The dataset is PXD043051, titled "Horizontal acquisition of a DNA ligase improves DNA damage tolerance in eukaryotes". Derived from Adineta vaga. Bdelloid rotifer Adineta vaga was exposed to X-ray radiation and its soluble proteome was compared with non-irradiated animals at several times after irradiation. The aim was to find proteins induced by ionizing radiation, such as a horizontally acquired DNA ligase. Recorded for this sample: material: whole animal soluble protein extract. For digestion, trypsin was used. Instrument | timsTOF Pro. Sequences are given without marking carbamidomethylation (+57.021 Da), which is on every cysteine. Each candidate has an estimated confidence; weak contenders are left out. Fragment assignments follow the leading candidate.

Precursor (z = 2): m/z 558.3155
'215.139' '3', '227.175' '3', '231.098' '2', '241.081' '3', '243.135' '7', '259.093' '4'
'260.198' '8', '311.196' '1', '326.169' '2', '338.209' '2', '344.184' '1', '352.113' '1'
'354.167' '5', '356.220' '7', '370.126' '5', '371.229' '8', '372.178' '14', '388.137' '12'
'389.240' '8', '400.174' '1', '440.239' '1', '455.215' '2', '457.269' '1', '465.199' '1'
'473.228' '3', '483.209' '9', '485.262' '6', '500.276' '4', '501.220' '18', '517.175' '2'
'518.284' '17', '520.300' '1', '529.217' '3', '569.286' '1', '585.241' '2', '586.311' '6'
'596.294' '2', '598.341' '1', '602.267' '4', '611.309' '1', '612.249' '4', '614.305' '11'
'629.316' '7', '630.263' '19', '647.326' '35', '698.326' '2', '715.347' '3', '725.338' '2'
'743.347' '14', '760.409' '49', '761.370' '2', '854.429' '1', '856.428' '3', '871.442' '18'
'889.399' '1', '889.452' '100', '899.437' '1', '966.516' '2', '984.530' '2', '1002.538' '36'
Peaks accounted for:
889.452	y_7+
760.409	y_6+
1002.538	y_8+
647.326	y_5+
501.220	internal-ELEE
871.442	y_7-H2O+
518.284	y_4+
372.178	internal-ELE
388.137	internal-EEE
389.240	y_3+
260.198	y_2+
371.229	y_3-H2O+
629.316	y_5-H2O+
243.135	internal-LE
356.220	b_3+
485.262	internal-LELE
354.167	internal-ELE-H2O
370.126	internal-EEE-H2O
259.093	internal-EE
500.276	y_4-H2O+
241.081	internal-EE-H2O
227.175	b_2+
215.139	internal-LE-CO
856.428	b_7+
338.209	b_3-H2O+
231.098	internal-EE-CO
984.530	y_8-H2O+
598.341	b_5+
Hits: {"ILELEEELK": "very strong, 99%"}
Share of listed intensity explained: 78%